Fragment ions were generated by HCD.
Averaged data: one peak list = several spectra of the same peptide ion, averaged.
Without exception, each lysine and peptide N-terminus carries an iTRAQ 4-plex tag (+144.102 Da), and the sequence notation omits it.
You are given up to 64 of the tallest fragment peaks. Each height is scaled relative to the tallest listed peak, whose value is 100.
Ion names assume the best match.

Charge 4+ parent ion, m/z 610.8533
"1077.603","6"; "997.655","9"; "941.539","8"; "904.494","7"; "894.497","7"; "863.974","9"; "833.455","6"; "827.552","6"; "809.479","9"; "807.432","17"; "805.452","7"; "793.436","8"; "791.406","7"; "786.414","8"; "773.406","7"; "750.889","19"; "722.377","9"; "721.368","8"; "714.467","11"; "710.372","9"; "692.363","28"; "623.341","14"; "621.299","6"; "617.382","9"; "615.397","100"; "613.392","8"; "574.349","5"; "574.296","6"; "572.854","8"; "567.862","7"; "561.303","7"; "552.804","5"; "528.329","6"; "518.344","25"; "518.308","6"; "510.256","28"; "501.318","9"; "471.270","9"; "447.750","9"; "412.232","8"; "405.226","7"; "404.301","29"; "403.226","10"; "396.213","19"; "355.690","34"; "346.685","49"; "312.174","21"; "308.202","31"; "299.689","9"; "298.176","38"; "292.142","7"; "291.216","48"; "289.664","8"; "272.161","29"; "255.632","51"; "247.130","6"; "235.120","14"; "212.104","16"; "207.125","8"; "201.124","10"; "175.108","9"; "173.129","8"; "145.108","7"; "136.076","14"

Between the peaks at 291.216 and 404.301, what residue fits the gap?
The match is leucine or isoleucine (L/I): gap 113.085, residue mass 113.084.

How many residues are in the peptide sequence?
Its length is 20 residues.

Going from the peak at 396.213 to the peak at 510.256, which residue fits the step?
The spacing of 114.043 matches asparagine (N), whose residue mass is 114.043.

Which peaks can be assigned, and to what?
| m/z | ion |
|---|---|
| 145.11 | whole tag |
| 173.13 | IS-CO internal |
| 201.12 | IS internal |
| 207.13 | PH-CO internal |
| 212.10 | PN internal |
| 235.12 | PH internal |
| 255.63 | b3(2+) |
| 272.16 | SIA internal |
| 291.22 | y1 |
| 292.14 | PHG internal |
| 299.69 | y4-NH3(2+) |
| 308.20 | y4(2+) |
| 312.17 | b4(2+) |
| 346.69 | b5-H2O(2+) |
| 355.69 | b5(2+) |
| 396.21 | b2 |
| 403.23 | b6-H2O(2+) |
| 404.30 | y2 |
| 405.23 | PHGL internal |
| 412.23 | b6(2+) |
| 447.75 | b7(2+) |
| 501.32 | y3-NH3 |
| 510.26 | b3 |
| 518.31 | PHGLL internal |
| 518.34 | y3 |
| 567.86 | y9(2+) |
| 615.40 | y4 |
| 617.38 | PHGLLV internal |
| 623.34 | b4 |
| 692.36 | b5-H2O |
| 710.37 | b5 |
| 714.47 | y5 |
| 722.38 | b12(2+) |
| 750.89 | b13(2+) |
| 805.45 | b6-H2O |
| 807.43 | b14(2+) |
| 809.48 | y14(2+) |
| 827.55 | y6 |
| 863.97 | b15(2+) |
| 894.50 | b7 |
| 997.66 | y8 |

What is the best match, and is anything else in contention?
NHNISIAVDTPHGLLVPNIK
Match confidence: 0.99
Other candidates: none

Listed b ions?
b2, b3, b4, b5, b6, b7, b12, b13, b14 and b15.

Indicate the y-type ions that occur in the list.
y1, y2, y3, y4, y5, y6, y8, y9 and y14.

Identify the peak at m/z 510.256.
The peak at m/z 510.256 is b3: the first 3 residues (NHN), charge 1+.